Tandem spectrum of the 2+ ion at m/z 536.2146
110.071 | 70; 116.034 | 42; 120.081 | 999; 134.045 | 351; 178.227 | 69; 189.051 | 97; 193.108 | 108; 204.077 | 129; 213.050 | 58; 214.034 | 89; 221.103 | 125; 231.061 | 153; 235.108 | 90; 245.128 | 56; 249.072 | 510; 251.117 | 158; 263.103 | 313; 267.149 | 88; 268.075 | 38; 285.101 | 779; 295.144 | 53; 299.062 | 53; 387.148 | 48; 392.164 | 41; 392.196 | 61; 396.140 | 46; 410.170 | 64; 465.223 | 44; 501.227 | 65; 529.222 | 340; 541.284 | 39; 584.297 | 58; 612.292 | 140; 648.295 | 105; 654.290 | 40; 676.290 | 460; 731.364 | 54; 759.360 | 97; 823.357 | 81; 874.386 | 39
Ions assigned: 134.045 -> y1, 249.072 -> y2, 396.140 -> y3, 285.101 -> b2, 529.222 -> b4, 676.290 -> b5, 823.357 -> b6, 116.034 -> y1-H2O, 231.061 -> y2-H2O, 221.103 -> b2-CH4SO, 465.223 -> b4-CH4SO, 612.292 -> b5-CH4SO, 759.360 -> b6-CH4SO, 874.386 -> b7-CH4SO, 501.227 -> a4, 648.295 -> a5, 235.108 -> internal FD-CO, 245.128 -> internal PF, 263.103 -> internal FD, 267.149 -> internal FF-CO, 295.144 -> internal FF, 392.164 -> internal M[+15.9949]PF, 392.196 -> internal PFF, 410.170 -> internal FFD, 654.290 -> internal PFFFD, 110.071 -> imm. H, 120.081 -> imm. F
Best hit: HM[+15.9949]PFFFDD - 98%
PTMs: oxidation on M2
Molecular formula: C51H62N10O14S
Precursor mass error: -2.0 ppm
Cleavages seen: 5 of 7
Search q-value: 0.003
Neutral mass: 1070.415 Da
Order not fixed by the main ion series: H1-M2, P3-F4

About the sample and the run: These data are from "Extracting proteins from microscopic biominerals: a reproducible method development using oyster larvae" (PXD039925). Species of origin: Magallana hongkongensis. Conditions of this sample: material: larval shell; time: larva. The protein sample was treated with trypsin for digestion. Instrument: Orbitrap Fusion Lumos; fragmentation: HCD.